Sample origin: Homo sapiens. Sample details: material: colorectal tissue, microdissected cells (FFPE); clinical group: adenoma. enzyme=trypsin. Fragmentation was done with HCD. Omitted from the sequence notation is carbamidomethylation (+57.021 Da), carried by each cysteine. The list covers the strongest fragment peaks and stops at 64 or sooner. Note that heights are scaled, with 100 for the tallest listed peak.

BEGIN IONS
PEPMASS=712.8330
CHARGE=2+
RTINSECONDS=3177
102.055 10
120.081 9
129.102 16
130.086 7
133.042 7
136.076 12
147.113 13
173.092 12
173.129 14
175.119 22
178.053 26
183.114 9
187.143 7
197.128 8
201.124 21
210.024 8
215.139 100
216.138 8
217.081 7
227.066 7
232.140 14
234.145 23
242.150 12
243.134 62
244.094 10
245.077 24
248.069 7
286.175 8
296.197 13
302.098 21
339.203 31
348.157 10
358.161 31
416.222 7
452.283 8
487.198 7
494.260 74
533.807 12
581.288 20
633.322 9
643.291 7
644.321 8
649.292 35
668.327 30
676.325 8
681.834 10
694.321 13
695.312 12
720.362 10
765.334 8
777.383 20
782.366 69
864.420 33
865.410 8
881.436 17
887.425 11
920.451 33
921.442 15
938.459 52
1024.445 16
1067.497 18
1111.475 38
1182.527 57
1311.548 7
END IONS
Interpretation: LEDEGVNSSPYSK (confidence 0.99)
Precursor error: +3.3 ppm
Bonds covered: 10 of 12
Protein match: Inactive tyrosine-protein kinase PRAG1 (PRAG1, Q86YV5)
Location: 69-81
Species: Homo sapiens
Annotation: {"Imm-E": 102.055, "y1-H2O": 129.102, "y1-NH3": 130.086, "Imm-Y": 136.076, "y1": 147.113, "a2": 215.139, "y2-H2O": 216.138, "int ED-CO": 217.081, "int ED-H2O": 227.066, "y2": 234.145, "b2": 243.134, "int ED": 245.077, "int DEG": 302.098, "int SPY": 348.157, "b3": 358.161, "b4": 487.198, "y4": 494.260, "y5": 581.288, "b6": 643.291, "y6": 668.327, "y7-NH3": 765.334, "y7": 782.366, "y8-NH3": 864.420, "y8": 881.436, "y9-H2O": 920.451, "y9-NH3": 921.442, "y9": 938.459, "y10": 1067.497, "y11": 1182.527}